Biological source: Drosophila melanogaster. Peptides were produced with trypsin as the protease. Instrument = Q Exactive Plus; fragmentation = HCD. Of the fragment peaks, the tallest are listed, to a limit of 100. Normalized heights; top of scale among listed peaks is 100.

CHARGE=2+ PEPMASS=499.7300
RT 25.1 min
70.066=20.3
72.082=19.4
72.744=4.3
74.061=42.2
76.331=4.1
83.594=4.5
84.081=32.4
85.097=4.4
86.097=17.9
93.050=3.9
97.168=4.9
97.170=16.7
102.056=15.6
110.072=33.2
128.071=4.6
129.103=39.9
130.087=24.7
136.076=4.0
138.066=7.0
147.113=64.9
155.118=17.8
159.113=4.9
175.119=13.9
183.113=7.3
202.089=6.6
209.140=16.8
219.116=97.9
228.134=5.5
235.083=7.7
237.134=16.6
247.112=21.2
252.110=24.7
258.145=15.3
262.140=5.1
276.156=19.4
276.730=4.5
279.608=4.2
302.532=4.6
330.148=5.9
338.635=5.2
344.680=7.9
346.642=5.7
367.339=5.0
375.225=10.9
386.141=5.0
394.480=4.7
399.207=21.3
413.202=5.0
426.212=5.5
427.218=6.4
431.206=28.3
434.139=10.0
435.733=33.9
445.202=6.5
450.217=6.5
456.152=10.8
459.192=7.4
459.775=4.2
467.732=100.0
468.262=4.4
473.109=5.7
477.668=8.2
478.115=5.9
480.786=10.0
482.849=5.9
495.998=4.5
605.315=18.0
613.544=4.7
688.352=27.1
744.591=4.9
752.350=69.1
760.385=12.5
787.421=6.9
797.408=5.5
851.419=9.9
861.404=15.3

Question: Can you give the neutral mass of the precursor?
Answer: Evaluating 2 × (m/z − 1.00728) gives 997.445 Da.

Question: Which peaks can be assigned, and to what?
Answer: 147.113 (y1) | 276.156 (y2) | 375.225 (y3) | 605.315 (y5) | 752.350 (y6) | 851.419 (y7) | 426.212 (y7²⁺) | 247.112 (b2) | 129.103 (y1-H2O) | 130.087 (y1-NH3) | 258.145 (y2-H2O) | 688.352 (y6-CH4SO) | 787.421 (y7-CH4SO) | 183.113 (b2-CH4SO) | 330.148 (b3-CH4SO) | 459.192 (b4-CH4SO) | 219.116 (a2) | 467.732 (precursor-CH4SO²⁺) | 72.082 (imm(V)) | 74.061 (imm(T)) | 84.081 (imm(K-NH3)) | 102.056 (imm(E))

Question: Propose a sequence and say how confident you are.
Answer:
#1 M(ox)VM(ox)ETVEK, 0.99